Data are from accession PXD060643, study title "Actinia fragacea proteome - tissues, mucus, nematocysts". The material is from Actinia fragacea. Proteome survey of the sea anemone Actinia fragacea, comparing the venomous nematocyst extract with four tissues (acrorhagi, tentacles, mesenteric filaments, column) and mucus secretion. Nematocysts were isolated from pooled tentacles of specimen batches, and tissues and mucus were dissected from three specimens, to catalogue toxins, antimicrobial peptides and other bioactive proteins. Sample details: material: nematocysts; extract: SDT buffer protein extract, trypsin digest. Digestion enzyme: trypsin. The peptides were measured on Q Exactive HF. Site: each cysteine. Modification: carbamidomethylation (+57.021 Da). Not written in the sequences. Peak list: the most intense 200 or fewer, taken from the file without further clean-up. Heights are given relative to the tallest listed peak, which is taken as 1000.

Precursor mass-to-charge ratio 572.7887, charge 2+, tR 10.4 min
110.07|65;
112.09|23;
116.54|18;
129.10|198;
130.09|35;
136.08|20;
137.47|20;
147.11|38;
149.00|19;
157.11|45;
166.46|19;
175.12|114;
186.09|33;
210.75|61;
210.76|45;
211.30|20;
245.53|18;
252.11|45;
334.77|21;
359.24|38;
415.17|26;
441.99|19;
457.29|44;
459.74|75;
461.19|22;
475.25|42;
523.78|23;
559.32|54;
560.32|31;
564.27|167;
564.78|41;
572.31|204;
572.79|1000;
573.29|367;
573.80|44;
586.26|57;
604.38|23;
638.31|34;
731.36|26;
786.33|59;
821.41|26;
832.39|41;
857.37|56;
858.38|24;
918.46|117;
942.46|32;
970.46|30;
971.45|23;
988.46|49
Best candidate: RQEGDAEALR 0.99
Mods: none; Molecular formula: C45H77N17O18; Theoretical neutral mass: 1143.5632 Da; Error: -0.4 ppm; Bond coverage: 6 of 9; Source protein: cAMP-dependent protein kinase type I-alpha regulatory subunit-like (LOC116297258, A0A6P8I9I1); Observed mass: 1143.563 Da
Labelled peaks: 112.09: immonium R-17; 157.11: y(1)-18; 175.12: y(1); 359.24: y(3); 559.32: y(5); 560.32: y(5) M+1; 564.27: p-17^2; 564.78: p-17^2 M+1; 572.79: p^2; 573.29: p^2 M+1; 586.26: b(5); 731.36: y(7); 786.33: b(7); 857.37: b(8); 858.38: b(8) M+1; 942.46: a(9); 970.46: b(9); 971.45: b(9) M+1; 988.46: y(9)